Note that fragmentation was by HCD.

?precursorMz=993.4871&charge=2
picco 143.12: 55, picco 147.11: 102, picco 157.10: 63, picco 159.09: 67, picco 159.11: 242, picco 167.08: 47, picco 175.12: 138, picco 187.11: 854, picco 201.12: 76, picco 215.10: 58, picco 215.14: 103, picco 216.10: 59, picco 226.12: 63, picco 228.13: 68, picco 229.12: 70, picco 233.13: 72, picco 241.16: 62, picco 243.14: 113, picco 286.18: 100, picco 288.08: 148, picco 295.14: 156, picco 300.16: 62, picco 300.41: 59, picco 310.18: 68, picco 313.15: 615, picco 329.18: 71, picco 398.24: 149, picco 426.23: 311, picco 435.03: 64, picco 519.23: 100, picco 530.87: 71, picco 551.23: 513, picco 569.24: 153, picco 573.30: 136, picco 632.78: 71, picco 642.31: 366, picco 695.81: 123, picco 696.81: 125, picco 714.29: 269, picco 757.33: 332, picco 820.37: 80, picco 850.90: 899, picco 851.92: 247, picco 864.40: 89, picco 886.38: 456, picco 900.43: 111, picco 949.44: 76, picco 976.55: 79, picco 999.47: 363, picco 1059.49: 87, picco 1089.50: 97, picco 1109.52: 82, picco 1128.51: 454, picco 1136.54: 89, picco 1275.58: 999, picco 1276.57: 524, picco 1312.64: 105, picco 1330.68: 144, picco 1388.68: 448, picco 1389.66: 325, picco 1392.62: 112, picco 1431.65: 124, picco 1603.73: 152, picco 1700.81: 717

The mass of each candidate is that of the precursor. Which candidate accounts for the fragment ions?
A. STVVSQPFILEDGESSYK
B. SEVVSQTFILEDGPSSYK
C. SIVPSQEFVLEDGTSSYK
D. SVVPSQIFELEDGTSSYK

Select D (SVVPSQIFELEDGTSSYK). b and y ions matched in the spectrum: 2 for A, 2 for B, 7 for C and 15 for D.

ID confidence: high, 99%
Ions assigned: 147.11 = y1+; 159.11 = a2+; 187.11 = b2+; 215.14 = int. EL-CO; 216.10 = int. SQ; 243.14 = int. EL; 286.18 = b3+; 295.14 = int. PSQ-H2O; 310.18 = y2+; 313.15 = int. PSQ; 329.18 = int. SQI; 426.23 = int. PSQI; 573.30 = int. PSQIF; 642.31 = y6+; 757.33 = y7+; 850.90 = y15++; 886.38 = y8+; 900.43 = y16++; 999.47 = y9+; 1128.51 = y10+; 1275.58 = y11+; 1388.68 = y12+; 1603.73 = y14+; 1700.81 = y15+